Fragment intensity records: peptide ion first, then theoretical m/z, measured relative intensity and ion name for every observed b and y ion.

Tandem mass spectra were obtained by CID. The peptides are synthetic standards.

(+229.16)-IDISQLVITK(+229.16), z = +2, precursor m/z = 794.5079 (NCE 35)
343.254, 14 [b1+] / 376.276, 44 [y1+] / 458.281, 100 [b2+] / 477.323, 36 [y2+]
565.871, 8 [y8++] / 571.365, 35 [b3+] / 590.407, 48 [y3+] / 623.384, 4 [y9++]
658.397, 19 [b4+] / 689.476, 38 [y4+] / 786.456, 61 [b5+] / 802.560, 14 [y5+]
899.540, 38 [b6+] / 930.619, 12 [y6+] / 998.608, 45 [b7+] / 1017.651, 38 [y7+]
1111.692, 27 [b8+] / 1130.735, 68 [y8+] / 1212.740, 14 [b9+] / 1245.762, 26 [y9+]

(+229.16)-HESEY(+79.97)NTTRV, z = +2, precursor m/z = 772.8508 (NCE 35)
274.187, 3 [y2+] / 367.229, 14 [b1+] / 375.235, 5 [y3+] / 417.181, 3 [y6++]
476.283, 10 [y4+] / 481.703, 2 [y7++] / 496.272, 23 [b2+] / 525.219, 2 [y8++]
583.304, 7 [b3+] / 585.737, 8 [b7++] / 590.326, 12 [y5+] / 636.261, 2 [b8++]
712.346, 18 [b4+] / 714.311, 100 [b9++] / 833.355, 14 [y6+] / 955.376, 8 [b5+]
962.398, 5 [y7+] / 1049.430, 28 [y8+] / 1069.419, 9 [b6+] / 1178.473, 7 [y9+]

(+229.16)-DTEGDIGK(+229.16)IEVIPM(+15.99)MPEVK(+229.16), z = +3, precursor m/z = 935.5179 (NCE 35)
345.197, 1 [b1+] / 376.276, 7 [y1+] / 475.344, 3 [y2+] / 538.788, 5 [y7++]
575.287, 3 [b3+] / 637.853, 3 [b8++] / 694.395, 8 [b9++] / 701.440, 18 [y4+]
747.336, 14 [b5+] / 758.917, 24 [b10++] / 808.451, 53 [b11++] / 832.480, 4 [y5+]
860.420, 3 [b6+] / 864.993, 100 [b12++] / 917.441, 5 [b7+] / 973.067, 1 [y13++]
979.515, 1 [y6+] / 987.037, 4 [b14++] / 1029.609, 9 [y14++] / 1052.557, 4 [b15++]
1076.568, 29 [y7+] / 1115.633, 2 [y16++] / 1165.605, 2 [b17++] / 1189.652, 3 [y8+]
1215.139, 2 [b18++] / 1230.678, 2 [y18++] / 1288.721, 2 [y9+] / 1615.894, 2 [b11+]
1728.978, 4 [b12+]

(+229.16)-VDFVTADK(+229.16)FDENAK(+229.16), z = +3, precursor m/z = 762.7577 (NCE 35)
329.239, 6 [b1+] / 376.276, 20 [y1+] / 444.266, 28 [b2+] / 447.313, 6 [y2+]
476.750, 3 [y6++] / 561.356, 12 [y3+] / 591.334, 10 [b3+] / 655.379, 100 [y7++]
667.890, 12 [b8++] / 690.402, 47 [b4+] / 712.893, 12 [y8++] / 741.424, 89 [b9++]
748.411, 30 [y9++] / 791.450, 5 [b5+] / 798.937, 87 [y10++] / 805.425, 12 [y5+]
848.470, 8 [y11++] / 862.487, 5 [b6+] / 863.459, 14 [b11++] / 920.480, 12 [b12++]
922.004, 62 [y12++] / 952.494, 13 [y6+] / 955.999, 12 [b13++] / 977.514, 39 [b7+]
979.517, 30 [y13++] / 1309.752, 1 [y7+] / 1424.779, 2 [y8+] / 1596.863, 2 [y10+]

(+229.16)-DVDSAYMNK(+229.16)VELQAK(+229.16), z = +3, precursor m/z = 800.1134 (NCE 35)
288.189, 2 [y3++] / 345.197, 22 [b1+] / 376.276, 39 [y1+] / 444.266, 14 [b2+]
447.313, 25 [y2+] / 559.292, 100 [b3+] / 575.371, 30 [y3+] / 637.416, 34 [y7++]
646.325, 6 [b4+] / 688.456, 46 [y4+] / 694.437, 20 [y8++] / 717.362, 13 [b5+]
741.887, 52 [b9++] / 759.958, 18 [y9++] / 791.421, 100 [b10++] / 817.498, 38 [y5+]
841.489, 24 [y10++] / 855.942, 77 [b11++] / 877.008, 7 [y11++] / 880.425, 19 [b6+]
912.484, 55 [b12++] / 916.567, 16 [y6+] / 920.524, 86 [y12++] / 976.514, 52 [b13++]
978.037, 19 [y13++] / 1011.465, 18 [b7+] / 1012.032, 21 [b14++] / 1027.571, 32 [y14++]
1125.508, 11 [b8+] / 1273.824, 1 [y7+] / 1387.867, 1 [y8+] / 1482.766, 3 [b9+]
1518.908, 2 [y9+] / 1681.971, 2 [y10+] / 1710.877, 1 [b11+]

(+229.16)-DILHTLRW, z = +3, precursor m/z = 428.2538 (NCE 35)
205.097, 6 [y1+] / 288.169, 3 [y4++] / 345.197, 39 [b1+] / 354.716, 63 [b4++]
356.698, 37 [y5++] / 361.198, 4 [y2+] / 405.240, 33 [b5++] / 413.240, 73 [y6++]
458.281, 43 [b2+] / 461.782, 6 [b6++] / 469.782, 19 [y7++] / 474.282, 22 [y3+]
539.832, 18 [b7++] / 571.365, 100 [b3+] / 575.330, 84 [y4+] / 712.389, 12 [y5+]

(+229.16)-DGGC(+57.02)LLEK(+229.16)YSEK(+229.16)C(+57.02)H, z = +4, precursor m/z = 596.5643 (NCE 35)
225.127, 1 [y3+++] / 316.107, 6 [y2+] / 337.186, 7 [y3++] / 345.197, 7 [b1+]
401.708, 3 [y4++] / 402.219, 3 [b2+] / 445.224, 10 [y5++] / 459.240, 7 [b3+]
470.592, 13 [y7+++] / 513.606, 8 [y8+++] / 526.755, 9 [y6++] / 551.301, 23 [y9+++]
588.995, 3 [y10+++] / 619.271, 36 [b4+] / 642.339, 3 [y11+++] / 661.346, 3 [y12+++]
666.373, 28 [b8++] / 673.365, 14 [y3+] / 680.353, 11 [y13+++] / 690.050, 32 [b12+++]
705.384, 38 [y7++] / 732.355, 42 [b5+] / 743.393, 100 [b13+++] / 747.905, 21 [b9++]
769.906, 60 [y8++] / 791.421, 10 [b10++] / 802.408, 12 [y4+] / 826.448, 35 [y9++]
845.439, 7 [b6+] / 855.942, 20 [b11++] / 882.990, 6 [y10++] / 889.440, 12 [y5+]
974.481, 7 [b7+] / 991.516, 2 [y12++] / 1034.571, 1 [b12++] / 1052.503, 5 [y6+]

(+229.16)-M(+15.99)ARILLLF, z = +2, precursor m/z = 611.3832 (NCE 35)
279.170, 4 [y2+] / 359.218, 2 [b4++] / 377.206, 4 [b1+] / 387.765, 1 [y6++]
392.254, 2 [y3+] / 415.760, 6 [b5++] / 423.284, 1 [y7++] / 448.243, 2 [b2+]
472.302, 31 [b6++] / 505.338, 2 [y4+] / 528.844, 100 [b7++] / 604.344, 2 [b3+]
717.428, 1 [b4+] / 774.524, 2 [y6+] / 830.512, 4 [b5+] / 845.561, 5 [y7+]
943.596, 7 [b6+] / 1056.680, 3 [b7+]

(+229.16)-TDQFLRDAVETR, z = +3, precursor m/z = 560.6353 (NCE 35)
175.119, 3 [y1+] / 276.167, 31 [y2+] / 405.209, 1 [y3+] / 423.725, 4 [y7++]
446.245, 27 [b2+] / 480.267, 1 [y8++] / 495.782, 4 [b6++] / 504.278, 2 [y4+]
553.296, 5 [b7++] / 553.801, 4 [y9++] / 574.303, 3 [b3+] / 575.315, 7 [y5+]
588.814, 3 [b8++] / 617.831, 41 [y10++] / 638.348, 13 [b9++] / 690.342, 7 [y6+]
702.870, 100 [b10++] / 721.372, 4 [b4+] / 753.393, 4 [b11++] / 834.456, 1 [b5+]
959.527, 2 [y8+]

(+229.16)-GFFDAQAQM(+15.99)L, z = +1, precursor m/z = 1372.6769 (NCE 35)
434.260, 6 [b2+] / 581.328, 10 [b3+] / 696.355, 100 [b4+] / 767.393, 19 [b5+]
895.451, 50 [b6+] / 939.424, 9 [y8+] / 966.488, 34 [b7+] / 1094.547, 40 [b8+]
1241.582, 4 [b9+]

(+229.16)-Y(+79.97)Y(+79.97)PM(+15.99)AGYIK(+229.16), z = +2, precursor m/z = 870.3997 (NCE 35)
376.276, 100 [y1+] / 473.200, 22 [b1+] / 489.360, 37 [y2+] / 634.303, 3 [y8++]
652.423, 18 [y3+] / 709.445, 35 [y4+] / 716.230, 33 [b2+] / 780.482, 27 [y5+]
813.282, 16 [b3+] / 960.318, 22 [b4+] / 1024.570, 22 [y7+] / 1031.355, 22 [b5+]
1088.376, 8 [b6+] / 1251.440, 17 [b7+] / 1267.599, 12 [y8+] / 1364.524, 57 [b8+]

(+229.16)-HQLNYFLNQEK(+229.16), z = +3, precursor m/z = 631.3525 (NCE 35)
248.147, 9 [b2++] / 304.690, 2 [b3++] / 317.192, 3 [y3++] / 361.711, 22 [b4++]
367.229, 4 [b1+] / 374.214, 12 [y4++] / 376.276, 74 [y1+] / 430.756, 7 [y5++]
443.243, 60 [b5++] / 495.288, 12 [b2+] / 504.290, 19 [y6++] / 505.318, 67 [y2+]
516.777, 82 [b6++] / 573.319, 83 [b7++] / 585.821, 6 [y7++] / 608.372, 19 [b3+]
642.843, 2 [y8++] / 694.370, 87 [b9++] / 699.385, 3 [y9++] / 722.415, 12 [b4+]
747.420, 54 [y4+] / 758.891, 100 [b10++] / 763.414, 3 [y10++] / 860.504, 20 [y5+]
885.478, 17 [b5+] / 1007.572, 4 [y6+] / 1032.546, 19 [b6+] / 1145.630, 15 [b7+]
1259.673, 2 [b8+]

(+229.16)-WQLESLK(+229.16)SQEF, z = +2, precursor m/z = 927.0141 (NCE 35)
416.250, 11 [b1+] / 544.308, 19 [b2+] / 657.392, 11 [b3+] / 672.408, 30 [b7++]
715.924, 13 [b8++] / 779.953, 40 [b9++] / 786.435, 23 [b4+] / 844.475, 100 [b10++]
867.477, 15 [y5+] / 873.467, 9 [b5+] / 980.561, 6 [y6+] / 986.551, 9 [b6+]
1067.593, 21 [y7+] / 1196.636, 13 [y8+] / 1309.720, 11 [y9+] / 1343.809, 4 [b7+]
1437.779, 9 [y10+]

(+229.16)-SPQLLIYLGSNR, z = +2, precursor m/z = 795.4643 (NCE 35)
289.162, 11 [y2+] / 317.202, 37 [b1+] / 433.215, 11 [y4+] / 542.314, 21 [b3+]
546.299, 16 [y5+] / 637.367, 11 [y11++] / 655.398, 32 [b4+] / 709.363, 32 [y6+]
768.482, 100 [b5+] / 822.447, 26 [y7+] / 881.566, 42 [b6+] / 935.531, 32 [y8+]
1044.629, 21 [b7+] / 1048.615, 21 [y9+] / 1157.713, 16 [b8+] / 1176.674, 5 [y10+]
1214.735, 5 [b9+] / 1273.726, 89 [y11+] / 1415.810, 11 [b11+]